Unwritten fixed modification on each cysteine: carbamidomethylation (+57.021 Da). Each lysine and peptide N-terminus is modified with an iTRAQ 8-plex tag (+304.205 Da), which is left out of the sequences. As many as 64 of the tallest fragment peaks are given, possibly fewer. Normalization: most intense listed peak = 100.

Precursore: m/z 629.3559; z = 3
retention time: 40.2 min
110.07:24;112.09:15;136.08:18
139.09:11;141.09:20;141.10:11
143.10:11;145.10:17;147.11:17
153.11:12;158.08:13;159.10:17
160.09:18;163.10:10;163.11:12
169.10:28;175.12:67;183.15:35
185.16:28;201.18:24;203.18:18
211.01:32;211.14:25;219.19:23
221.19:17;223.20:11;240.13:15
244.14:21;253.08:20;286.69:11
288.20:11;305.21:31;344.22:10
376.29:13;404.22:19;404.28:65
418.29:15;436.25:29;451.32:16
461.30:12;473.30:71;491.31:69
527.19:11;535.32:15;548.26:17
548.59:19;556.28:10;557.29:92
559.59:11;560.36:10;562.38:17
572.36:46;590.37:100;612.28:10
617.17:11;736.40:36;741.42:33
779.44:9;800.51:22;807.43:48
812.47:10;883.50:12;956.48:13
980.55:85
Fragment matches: 175.12: y1 +R, 741.42: y6, 812.47: y7 +A, 883.50: y8 +A, 980.55: y9 +P, 436.25: b1 +M, 535.32: b2 +V, 736.40: b4 +SN, 807.43: b5 +A, 779.44: a5, 240.13: int. PAA, 112.09: imm R-NH3
Potential peptides:
1. MVSNAVPAAPQLVER - 99%
Modifications: only the fixed ones
Chemical formula: C75[13C]7H140N23[15N]O24S
Monoisotopic mass: 1885.0398 Da
Intensity explained: 23%
Cleavages seen: 9 of 14
Protein: Putative RB13-6 antigen (C7M84_005988, A0A423TG70)
Cleavage: one end was not made by the enzyme
Residues whose order the peaks leave open: S3-N4, P10-E14

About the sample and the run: In terms of species, the sample is from Penaeus vannamei. Conditions of this sample: material: hepatopancreas; treatment: white spot syndrome virus infection; time: 12 h post infection. The protease here was trypsin. Mass spectrometer used: Q Exactive HF.